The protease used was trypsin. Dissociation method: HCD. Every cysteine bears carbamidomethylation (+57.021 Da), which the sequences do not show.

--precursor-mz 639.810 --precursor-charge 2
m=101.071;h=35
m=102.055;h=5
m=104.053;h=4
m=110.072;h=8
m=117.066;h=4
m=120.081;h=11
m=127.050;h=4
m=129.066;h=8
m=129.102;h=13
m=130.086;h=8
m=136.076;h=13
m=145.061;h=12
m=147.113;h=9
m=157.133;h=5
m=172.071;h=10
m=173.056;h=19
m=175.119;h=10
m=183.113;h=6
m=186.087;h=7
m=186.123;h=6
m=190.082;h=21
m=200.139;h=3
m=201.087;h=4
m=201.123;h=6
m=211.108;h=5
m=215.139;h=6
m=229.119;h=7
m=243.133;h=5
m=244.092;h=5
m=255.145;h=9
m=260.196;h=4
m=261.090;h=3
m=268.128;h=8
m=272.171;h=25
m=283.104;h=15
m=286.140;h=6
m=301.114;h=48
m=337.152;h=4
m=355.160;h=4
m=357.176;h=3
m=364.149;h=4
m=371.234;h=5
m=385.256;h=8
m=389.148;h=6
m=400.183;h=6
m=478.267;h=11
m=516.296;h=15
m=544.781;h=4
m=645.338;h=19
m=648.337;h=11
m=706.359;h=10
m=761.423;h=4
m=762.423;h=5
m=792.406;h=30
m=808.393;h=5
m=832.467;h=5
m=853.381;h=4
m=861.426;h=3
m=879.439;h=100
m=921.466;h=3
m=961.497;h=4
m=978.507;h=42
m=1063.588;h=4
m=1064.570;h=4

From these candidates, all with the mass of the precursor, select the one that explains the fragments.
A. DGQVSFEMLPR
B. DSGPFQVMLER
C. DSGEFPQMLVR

The answer is A. Matches (b and y ions) = 11 for A, 1 for B and 1 for C.

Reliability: high, 99%
Marked peaks:
101.071,imm. Q
102.055,imm. E
104.053,imm. M
120.081,imm. F
145.061,a2
173.056,b2
175.119,y1
186.087,GQ internal
255.145,y2-NH3
261.090,EM internal
272.171,y2
283.104,b3-H2O
301.114,b3
364.149,SFE internal
385.256,y3
400.183,b4
516.296,y4
544.781,y9-H2O++
645.338,y5
792.406,y6
861.426,y7-H2O
879.439,y7
978.507,y8